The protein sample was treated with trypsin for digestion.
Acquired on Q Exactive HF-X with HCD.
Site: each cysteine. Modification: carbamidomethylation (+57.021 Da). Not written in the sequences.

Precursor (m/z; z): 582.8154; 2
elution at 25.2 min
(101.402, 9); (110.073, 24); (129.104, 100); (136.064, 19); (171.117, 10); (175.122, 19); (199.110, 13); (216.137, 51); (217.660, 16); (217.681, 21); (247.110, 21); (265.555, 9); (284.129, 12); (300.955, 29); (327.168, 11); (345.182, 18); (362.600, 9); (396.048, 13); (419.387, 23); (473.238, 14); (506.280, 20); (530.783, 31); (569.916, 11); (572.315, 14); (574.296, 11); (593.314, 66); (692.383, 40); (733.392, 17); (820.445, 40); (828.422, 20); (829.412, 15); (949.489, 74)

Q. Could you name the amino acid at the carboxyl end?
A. It is arginine (R).

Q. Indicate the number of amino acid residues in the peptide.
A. 10 amino acid residues.

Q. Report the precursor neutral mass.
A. Using (m/z − 1.00728) × 2, the mass is 1163.616 Da.

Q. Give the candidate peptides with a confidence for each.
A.
  SKEQVSPAYR (very strong, 99%)

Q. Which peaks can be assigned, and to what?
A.
* 175.122 = y1
* 506.280 = y4
* 593.314 = y5
* 692.383 = y6
* 820.445 = y7
* 949.489 = y8
* 216.137 = b2
* 345.182 = b3
* 473.238 = b4
* 572.315 = b5
* 530.783 = y9-NH3(2+)
* 199.110 = b2-NH3
* 327.168 = b3-H2O
* 574.296 = prec-NH3(2+)

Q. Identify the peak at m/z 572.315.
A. m/z: 572.315 | Ion: b5 | Description: the first 5 residues (SKEQV), charge 1+

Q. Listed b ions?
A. b2, b3, b4 and b5.